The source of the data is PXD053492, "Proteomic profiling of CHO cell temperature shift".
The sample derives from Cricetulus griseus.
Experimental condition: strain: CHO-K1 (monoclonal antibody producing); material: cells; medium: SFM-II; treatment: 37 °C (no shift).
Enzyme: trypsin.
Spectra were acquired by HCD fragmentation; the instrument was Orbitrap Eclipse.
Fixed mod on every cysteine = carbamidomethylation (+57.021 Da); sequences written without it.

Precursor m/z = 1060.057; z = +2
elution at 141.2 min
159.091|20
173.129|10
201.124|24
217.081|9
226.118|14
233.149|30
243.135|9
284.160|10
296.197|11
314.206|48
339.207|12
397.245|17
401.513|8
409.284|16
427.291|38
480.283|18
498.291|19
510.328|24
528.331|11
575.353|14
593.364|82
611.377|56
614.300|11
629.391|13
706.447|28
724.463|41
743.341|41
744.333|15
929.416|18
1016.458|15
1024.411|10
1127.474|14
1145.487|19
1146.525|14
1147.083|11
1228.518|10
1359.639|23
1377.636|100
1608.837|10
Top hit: SLLLTTIPQIGSMEWSETL
Est. probability: 0.90
Elemental formula: C95H155N21O31S | Theoretical neutral mass: 2118.0919 Da | Cleavages seen: 7 of 18 | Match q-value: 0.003 | Taxon: Cricetulus griseus | Cleavage: one end was not made by the enzyme | Residues whose order the peaks leave open: S1-L2, P8-E17, T18-L19
Peaks accounted for:
159.091|20 (imm W)
173.129|10 (a2)
201.124|24 (b2)
217.081|9 (int(SE))
226.118|14 (int(PQ))
233.149|30 (y2)
243.135|9 (n/a)
284.160|10 (n/a)
296.197|11 (b3-H2O)
314.206|48 (b3)
339.207|12 (n/a)
397.245|17 (n/a)
401.513|8 (n/a)
409.284|16 (b4-H2O)
427.291|38 (b4)
480.283|18 (n/a)
498.291|19 (n/a)
510.328|24 (b5-H2O)
528.331|11 (b5)
575.353|14 (n/a)
593.364|82 (n/a)
611.377|56 (b6-H2O)
614.300|11 (int(PQIGSM))
629.391|13 (b6)
706.447|28 (n/a)
724.463|41 (b7-H2O)
743.341|41 (n/a)
744.333|15 (n/a)
929.416|18 (n/a)
1016.458|15 (n/a)
1024.411|10 (n/a)
1127.474|14 (n/a)
1145.487|19 (n/a)
1146.525|14 (n/a)
1147.083|11 (n/a)
1228.518|10 (n/a)
1359.639|23 (y12-H2O)
1377.636|100 (y12)
1608.837|10 (n/a)